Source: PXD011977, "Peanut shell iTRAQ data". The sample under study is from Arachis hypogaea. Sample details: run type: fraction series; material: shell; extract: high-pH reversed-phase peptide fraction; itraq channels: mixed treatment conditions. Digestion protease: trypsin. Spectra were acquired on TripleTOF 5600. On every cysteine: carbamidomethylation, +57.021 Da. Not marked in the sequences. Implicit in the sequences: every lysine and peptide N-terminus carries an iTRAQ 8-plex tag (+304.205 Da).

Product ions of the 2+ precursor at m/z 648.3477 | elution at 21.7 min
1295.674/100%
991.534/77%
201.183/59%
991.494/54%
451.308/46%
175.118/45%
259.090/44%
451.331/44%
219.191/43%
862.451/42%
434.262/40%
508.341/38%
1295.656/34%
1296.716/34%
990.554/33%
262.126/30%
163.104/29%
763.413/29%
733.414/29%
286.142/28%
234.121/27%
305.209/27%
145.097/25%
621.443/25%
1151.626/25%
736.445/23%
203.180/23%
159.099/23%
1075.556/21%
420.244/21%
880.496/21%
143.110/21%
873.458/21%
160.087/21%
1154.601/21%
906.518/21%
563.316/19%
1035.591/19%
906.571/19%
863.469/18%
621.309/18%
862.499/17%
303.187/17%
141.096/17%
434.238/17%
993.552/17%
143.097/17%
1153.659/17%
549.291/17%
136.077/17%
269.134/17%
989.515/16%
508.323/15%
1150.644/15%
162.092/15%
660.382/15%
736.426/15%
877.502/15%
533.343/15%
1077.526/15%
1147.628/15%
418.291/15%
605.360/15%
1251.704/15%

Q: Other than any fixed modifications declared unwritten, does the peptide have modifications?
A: No modifications to list.

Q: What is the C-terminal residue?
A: Arginine [R].

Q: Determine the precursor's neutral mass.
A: Taking the proton mass 1.00728 off the m/z and then multiplying by 2 gives 1294.681 Da.

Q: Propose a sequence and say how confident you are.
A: {"EVAEFIQR": "highly likely, 90%", "EVAEFLQR": "less likely, 5%"}

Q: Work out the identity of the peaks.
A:
y1: 175.118
y2-NH3: 286.142
y2: 303.187
b1: 434.262
b2: 533.343
y4: 563.316
b4: 733.414
y6: 763.413
b5-H2O: 862.451
y7: 862.499
b5-H2O 13C: 863.469
b5: 880.496
b6: 993.552

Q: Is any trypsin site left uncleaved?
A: Zero.

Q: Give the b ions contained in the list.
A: b1, b2, b4, b5 and b6.

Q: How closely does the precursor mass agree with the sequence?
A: The m/z calculates to 648.3667, so the error is -29.3 ppm.

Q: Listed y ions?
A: y1, y2, y4, y6 and y7.